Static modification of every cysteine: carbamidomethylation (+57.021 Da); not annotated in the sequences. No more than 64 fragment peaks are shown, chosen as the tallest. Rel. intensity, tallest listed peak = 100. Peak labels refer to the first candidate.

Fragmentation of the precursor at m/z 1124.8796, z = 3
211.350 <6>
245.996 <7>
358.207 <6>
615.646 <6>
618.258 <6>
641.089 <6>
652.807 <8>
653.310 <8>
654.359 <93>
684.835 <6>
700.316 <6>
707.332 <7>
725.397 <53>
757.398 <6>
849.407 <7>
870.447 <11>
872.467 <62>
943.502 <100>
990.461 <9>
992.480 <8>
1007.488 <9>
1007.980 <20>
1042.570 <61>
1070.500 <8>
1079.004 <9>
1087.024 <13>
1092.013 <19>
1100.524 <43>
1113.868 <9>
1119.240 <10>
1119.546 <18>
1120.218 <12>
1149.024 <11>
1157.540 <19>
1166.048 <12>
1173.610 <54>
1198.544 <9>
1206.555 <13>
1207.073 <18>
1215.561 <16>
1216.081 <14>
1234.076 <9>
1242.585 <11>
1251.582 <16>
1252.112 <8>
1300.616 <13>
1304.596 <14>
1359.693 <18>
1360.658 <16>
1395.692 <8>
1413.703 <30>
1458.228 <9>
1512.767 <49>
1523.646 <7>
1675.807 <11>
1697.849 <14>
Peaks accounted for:
358.207,y3 +NPK
654.359,y6 +PAQ
725.397,y7 +A
872.467,y8 +F
943.502,y9 +A
1042.570,y10 +V
1173.610,y11 +M
1359.693,y12 +W
1675.807,y15 +SDN
1300.616,b13
1413.703,b14 +I
1512.767,b15 +V
1697.849,b17 +GQ
1007.488,b20^2 +SDN
1100.524,b21^2 +W
1166.048,b22^2 +M
1215.561,b23^2 +V
1395.692,b14-H2O
1092.013,b21-NH3^2
1157.540,b22-NH3^2
1207.073,b23-NH3^2
1242.585,b24-NH3^2
Putative peptide: TGTAQTTLTSHSNIVGQSDNWMVAFAPAQNPK (confidence 90%)
Chemical formula: C145H226N42O49S
Calculated monoisotopic mass: 3371.6205 Da
Intensity explained: 68%
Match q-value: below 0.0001
Protein's organism: Ferrimicrobium acidiphilum
Precursor neutral mass: 3371.617 Da
Order not shown by the fragments: T1-N13, G16-Q17, S18-N20, P27-Q29, N30-K32

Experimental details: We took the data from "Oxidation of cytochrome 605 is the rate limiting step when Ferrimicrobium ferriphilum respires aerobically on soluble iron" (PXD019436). The sample under study is from Ferrimicrobium acidiphilum DSM 19497. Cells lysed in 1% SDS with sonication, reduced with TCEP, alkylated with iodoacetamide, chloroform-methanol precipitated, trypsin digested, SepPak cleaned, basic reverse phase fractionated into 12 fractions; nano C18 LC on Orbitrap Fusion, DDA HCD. Enzyme used for proteolysis: trypsin. Acquisition details: instrument Orbitrap Fusion, fragmentation HCD.